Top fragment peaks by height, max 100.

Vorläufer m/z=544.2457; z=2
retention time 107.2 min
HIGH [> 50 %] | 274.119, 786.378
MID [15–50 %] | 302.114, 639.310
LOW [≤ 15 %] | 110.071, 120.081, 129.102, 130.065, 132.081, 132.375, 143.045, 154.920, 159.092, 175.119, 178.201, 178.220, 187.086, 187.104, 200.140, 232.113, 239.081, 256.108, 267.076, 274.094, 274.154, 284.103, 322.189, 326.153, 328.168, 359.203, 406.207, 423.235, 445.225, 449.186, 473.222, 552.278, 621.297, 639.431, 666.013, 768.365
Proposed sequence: DWFSETFR (confidence 99%)
Elemental formula: C51H66N12O15; Monoisotopic mass: 1086.4771 Da; Intensity explained: 76%
Matched peaks: immonium F at 120.081, immonium W at 159.092, y1 at 175.119, a2 at 274.119, b2-H2O at 284.103, b2 at 302.114, y2 at 322.189, y3-NH3 at 406.207, y3 at 423.235, b3 at 449.186, y4 at 552.278, y5-H2O at 621.297, y5 at 639.310, y6-H2O at 768.365, y6 at 786.378

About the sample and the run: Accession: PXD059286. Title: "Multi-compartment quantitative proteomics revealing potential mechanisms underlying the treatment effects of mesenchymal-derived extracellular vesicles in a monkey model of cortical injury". Organism(s): Macaca mulatta. Sample conditions: material: depleted plasma; health: cortical injury of primary motor cortex; time: 14 days after injury (before second infusion). The protein sample was treated with trypsin for digestion. Acquisition: HCD on Orbitrap Fusion Lumos.